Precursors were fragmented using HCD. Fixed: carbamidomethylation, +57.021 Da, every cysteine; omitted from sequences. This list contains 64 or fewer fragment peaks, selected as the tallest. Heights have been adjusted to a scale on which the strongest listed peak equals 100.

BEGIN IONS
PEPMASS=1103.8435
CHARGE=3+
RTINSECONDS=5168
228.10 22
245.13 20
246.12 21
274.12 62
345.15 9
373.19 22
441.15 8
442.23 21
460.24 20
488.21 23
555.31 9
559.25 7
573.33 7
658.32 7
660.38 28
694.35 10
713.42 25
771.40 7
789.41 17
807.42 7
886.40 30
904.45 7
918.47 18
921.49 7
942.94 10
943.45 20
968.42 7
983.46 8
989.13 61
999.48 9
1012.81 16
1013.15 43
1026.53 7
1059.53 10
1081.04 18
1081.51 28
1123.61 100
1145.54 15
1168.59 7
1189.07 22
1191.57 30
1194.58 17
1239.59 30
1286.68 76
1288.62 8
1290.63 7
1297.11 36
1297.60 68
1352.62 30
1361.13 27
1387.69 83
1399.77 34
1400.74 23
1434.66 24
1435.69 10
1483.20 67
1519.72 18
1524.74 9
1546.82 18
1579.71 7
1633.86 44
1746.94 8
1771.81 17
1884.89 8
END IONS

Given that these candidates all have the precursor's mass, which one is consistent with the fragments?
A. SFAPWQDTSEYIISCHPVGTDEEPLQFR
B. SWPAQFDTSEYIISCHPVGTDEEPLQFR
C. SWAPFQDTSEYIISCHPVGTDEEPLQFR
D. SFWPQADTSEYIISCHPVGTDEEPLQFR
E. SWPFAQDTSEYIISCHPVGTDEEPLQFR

C, i.e. SWAPFQDTSEYIISCHPVGTDEEPLQFR. Matched fragment ions of the b and y series: 19 for A, 20 for B, 23 for C, 18 for D and 20 for E.

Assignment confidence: 0.99
Ion assignments:
245.13	int PF
246.12	a2
274.12	b2
345.15	b3
373.19	int PFQ
488.21	int PFQD
660.38	y5
694.35	y12^2+
771.40	y6-H2O
789.41	y6
886.40	y15^2+
918.47	y7
942.94	y16^2+
989.13	y25^3+
999.48	y17^2+
1012.81	y26^3+
1013.15	y26^3+ isotope
1081.04	y18^2+
1145.54	y19^2+
1189.07	y20^2+
1191.57	y10
1239.59	y21^2+
1290.63	y11
1297.11	y22^2+
1352.62	y23-NH3^2+
1361.13	y23^2+
1387.69	y12
1434.66	y24^2+
1483.20	y25^2+
1524.74	y13
1771.81	y15
1884.89	y16